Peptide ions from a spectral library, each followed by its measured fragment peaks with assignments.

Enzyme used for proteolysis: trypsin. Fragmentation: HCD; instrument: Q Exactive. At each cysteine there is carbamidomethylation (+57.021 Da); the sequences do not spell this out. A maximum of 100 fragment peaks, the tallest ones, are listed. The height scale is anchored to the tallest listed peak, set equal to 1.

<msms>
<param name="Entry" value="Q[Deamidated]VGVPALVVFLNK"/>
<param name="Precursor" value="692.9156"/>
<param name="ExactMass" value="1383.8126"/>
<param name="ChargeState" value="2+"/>
<mz_array>101.071 102.056 110.072 116.071 120.081 129.102 130.065 136.076 141.102 143.118 147.113 169.097 169.133 175.120 182.129 183.113 183.149 185.129 185.165 187.071 191.118 195.088 197.129 200.139 201.087 201.123 211.108 211.143 212.102 219.113 228.134 229.118 240.098 240.134 244.091 258.145 261.157 268.129 272.124 282.180 284.161 285.157 286.139 308.170 326.171 338.218 339.202 342.154 353.182 353.252 354.172 357.213 366.214 367.194 381.249 384.228 385.206 400.162 424.219 428.186 457.183 480.320 482.268 500.814 515.220 521.308 522.296 546.242 570.267 572.246 584.326 588.244 620.381 627.386 669.334 683.910 685.329 704.378 719.452 740.359 740.492 745.424 775.412 784.396 806.350 832.531 838.380 856.429 869.414 873.372 892.487 904.434 935.387 963.528 1000.619 1006.426 1034.568 1114.599 1156.712 1157.703</mz_array>
<intensity_array>0.097 0.130 0.090 0.478 0.783 1.000 0.079 0.214 0.050 0.095 0.089 0.118 0.145 0.137 0.052 0.174 0.085 0.052 0.051 0.049 0.053 0.081 0.111 0.239 0.150 0.308 0.208 0.061 0.050 0.061 0.141 0.204 0.096 0.119 0.076 0.398 0.081 0.187 0.051 0.117 0.076 0.134 0.708 0.058 0.102 0.075 0.432 0.049 0.126 0.050 0.080 0.209 0.110 0.078 0.141 0.052 0.100 0.052 0.104 0.054 0.198 0.108 0.081 0.162 0.051 0.125 0.066 0.073 0.146 0.122 0.061 0.061 0.083 0.149 0.057 0.098 0.106 0.071 0.062 0.064 0.057 0.052 0.083 0.087 0.054 0.072 0.061 0.055 0.056 0.092 0.084 0.075 0.053 0.086 0.925 0.058 0.073 0.056 0.104 0.129</intensity_array>
<ion>"" "a_1" "" "" "imm. F" "y_1-H2O" "" "" "" "" "y_1" "" "" "" "" "" "" "" "" "" "" "" "" "" "" "a_2" "b_2-H2O" "" "" "" "" "b_2" "" "" "" "a_3" "y_2" "b_3-H2O" "" "int(PAL)" "" "" "b_3" "" "" "" "" "" "" "" "" "y_3-NH3" "" "b_4-H2O" "int(VPAL)" "" "b_4" "" "" "" "" "int(PALVV)" "b_5" "y_9 2+" "" "y_4" "" "" "" "" "" "" "y_5" "int(PALVVF)" "" "parent-H2O 2+" "" "" "y_6" "" "" "" "" "" "" "y_7" "" "" "" "" "" "" "" "" "y_9" "" "" "" "y_11" ""</ion>
</msms>
Probability: 99%